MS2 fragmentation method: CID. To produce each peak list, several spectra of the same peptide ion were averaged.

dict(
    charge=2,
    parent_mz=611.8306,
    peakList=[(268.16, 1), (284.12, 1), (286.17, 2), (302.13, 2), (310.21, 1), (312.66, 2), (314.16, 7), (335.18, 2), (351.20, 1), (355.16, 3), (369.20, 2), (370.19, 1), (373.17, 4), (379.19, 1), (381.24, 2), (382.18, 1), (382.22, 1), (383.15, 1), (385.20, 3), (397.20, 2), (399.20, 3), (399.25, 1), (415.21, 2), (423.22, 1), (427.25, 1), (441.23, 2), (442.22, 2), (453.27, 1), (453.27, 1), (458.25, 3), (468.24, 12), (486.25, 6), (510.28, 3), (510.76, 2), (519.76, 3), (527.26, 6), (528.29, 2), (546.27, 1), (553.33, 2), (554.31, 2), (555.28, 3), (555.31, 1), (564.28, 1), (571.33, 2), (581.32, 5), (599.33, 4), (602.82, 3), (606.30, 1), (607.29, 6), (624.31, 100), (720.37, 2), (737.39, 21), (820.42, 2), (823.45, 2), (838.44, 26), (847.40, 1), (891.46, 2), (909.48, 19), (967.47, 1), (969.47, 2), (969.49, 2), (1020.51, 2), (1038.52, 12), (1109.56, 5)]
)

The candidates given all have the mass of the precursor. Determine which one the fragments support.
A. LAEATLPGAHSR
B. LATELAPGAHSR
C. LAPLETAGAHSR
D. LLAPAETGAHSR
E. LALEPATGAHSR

A (LAEATLPGAHSR). Matched b and y ions stand at 16 for A, 12 for B, 6 for C, 5 for D and 7 for E.

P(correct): 0.99
Assigned peaks:
399.20: y3
527.26: y5
624.31: y6
312.66: y6++
737.39: y7
369.20: y7++
838.44: y8
909.48: y9
1038.52: y10
519.76: y10++
1109.56: y11
555.28: y11++
314.16: b3
385.20: b4
486.25: b5
599.33: b6
382.18: y3-NH3
606.30: y6-H2O
607.29: y6-NH3
720.37: y7-NH3
820.42: y8-H2O
891.46: y9-H2O
1020.51: y10-H2O
510.76: y10-H2O++
546.27: y11-H2O++
468.24: b5-H2O
581.32: b6-H2O
286.17: a3
458.25: a5
571.33: a6
602.82: precursor-H2O++
268.16: internal-LPG
284.12: internal-EAT-H2O
302.13: internal-EAT
373.17: internal-AEAT
415.21: internal-EATL